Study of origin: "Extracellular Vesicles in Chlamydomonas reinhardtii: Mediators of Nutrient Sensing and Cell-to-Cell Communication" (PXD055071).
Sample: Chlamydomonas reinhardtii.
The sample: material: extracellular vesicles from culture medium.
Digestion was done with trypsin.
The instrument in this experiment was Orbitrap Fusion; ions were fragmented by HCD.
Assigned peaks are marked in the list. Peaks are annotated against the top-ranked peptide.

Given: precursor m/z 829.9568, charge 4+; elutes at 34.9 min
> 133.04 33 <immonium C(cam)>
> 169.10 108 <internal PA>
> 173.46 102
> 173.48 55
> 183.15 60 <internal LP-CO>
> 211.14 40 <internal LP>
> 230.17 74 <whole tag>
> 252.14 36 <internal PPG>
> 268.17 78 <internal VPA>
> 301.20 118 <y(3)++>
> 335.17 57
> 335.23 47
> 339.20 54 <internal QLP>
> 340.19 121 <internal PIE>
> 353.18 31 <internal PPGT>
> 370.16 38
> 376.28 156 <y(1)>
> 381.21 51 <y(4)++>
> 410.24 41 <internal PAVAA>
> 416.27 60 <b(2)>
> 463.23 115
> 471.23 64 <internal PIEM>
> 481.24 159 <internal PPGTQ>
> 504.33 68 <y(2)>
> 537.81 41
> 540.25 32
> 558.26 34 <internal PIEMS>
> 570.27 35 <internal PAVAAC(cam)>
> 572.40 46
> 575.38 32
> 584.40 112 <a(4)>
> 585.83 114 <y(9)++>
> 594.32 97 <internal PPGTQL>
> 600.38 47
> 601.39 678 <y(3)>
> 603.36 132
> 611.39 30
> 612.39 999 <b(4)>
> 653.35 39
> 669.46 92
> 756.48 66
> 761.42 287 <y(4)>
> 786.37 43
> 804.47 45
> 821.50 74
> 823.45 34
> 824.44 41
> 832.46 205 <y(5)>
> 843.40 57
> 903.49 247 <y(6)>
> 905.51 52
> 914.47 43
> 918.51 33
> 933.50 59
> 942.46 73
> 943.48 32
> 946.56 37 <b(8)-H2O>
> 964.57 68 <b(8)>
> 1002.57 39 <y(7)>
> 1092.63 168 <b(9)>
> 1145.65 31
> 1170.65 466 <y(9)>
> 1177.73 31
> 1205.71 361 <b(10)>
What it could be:
- (tmt)-VSPVPPGTQLPIEMSIN(deam)GVPAVAAC(cam)PQK(tmt) 0.90
Modified residues: a TMT 6/10/11-plex tag on the N-terminus, deamidation on N17, carbamidomethylation on C25 and a TMT 6/10/11-plex tag on K28 | Formula: C142[13C]8H248N34[15N]2O43S2 | Error: +0.1 ppm | Cleavages seen: 13 of 27 | Protein's organism: Chlamydomonas reinhardtii | Observed mass: 3315.798 Da